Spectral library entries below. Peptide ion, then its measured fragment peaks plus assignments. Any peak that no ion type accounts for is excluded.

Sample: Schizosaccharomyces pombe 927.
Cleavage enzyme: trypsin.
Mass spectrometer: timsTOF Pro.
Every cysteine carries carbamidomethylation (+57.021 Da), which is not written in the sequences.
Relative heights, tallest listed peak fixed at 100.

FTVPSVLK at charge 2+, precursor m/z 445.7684
• 221.125; 4 <a2+>
• 249.123; 4 <b2+>
• 260.192; 5 <y2+>
• 272.176; 9 <y5++>
• 330.175; 3 <b3-H2O+>
• 383.228; 3 <int(VPSV)>
• 397.244; 8 <int(PSVL)>
• 543.349; 100 <y5+>
• 642.420; 22 <y6+>
• 743.466; 40 <y7+>
Estimated confidence: 0.99

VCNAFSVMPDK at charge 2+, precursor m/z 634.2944
• 260.110; 14 <b2+>
• 359.192; 100 <y3+>
• 420.189; 21 <int(NAFS)>
• 490.232; 74 <y4+>
• 676.338; 86 <y6+>
• 823.400; 66 <y7+>
• 894.443; 20 <y8+>
• 991.459; 12 <y9-NH3+>
• 1008.483; 84 <y9+>
Estimated confidence: 0.99

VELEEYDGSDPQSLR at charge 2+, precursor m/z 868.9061
• 243.132; 5 <int(EL)>
• 259.090; 4 <int(EE)>
• 288.200; 6 <y2+>
• 342.199; 10 <b3+>
• 372.175; 20 <int(ELE)>
• 375.233; 11 <y3+>
• 443.252; 6 <a4+>
• 471.242; 20 <b4+>
• 501.217; 9 <int(ELEE)>
• 535.239; 4 <int(LEEY)>
• 537.182; 7 <int(EEYD)>
• 572.289; 5 <a5+>
• 583.320; 4 <y5-NH3+>
• 600.286; 21 <b5+>
• 600.346; 100 <y5+>
• 715.373; 22 <y6+>
• 763.351; 14 <b6+>
• 802.404; 15 <y7+>
• 859.426; 44 <y8+>
• 878.381; 8 <b7+>
• 974.451; 45 <y9+>
• 1137.461; 7 <b10+>
• 1137.517; 42 <y10+>
• 1266.566; 6 <y11+>
• 1267.564; 7 <y11+ 13C>
• 1395.600; 16 <y12+>
• 1490.661; 9 <y13-H2O+>
• 1508.688; 17 <y13+>
• 1736.802; 24 <p+>
Estimated confidence: 0.99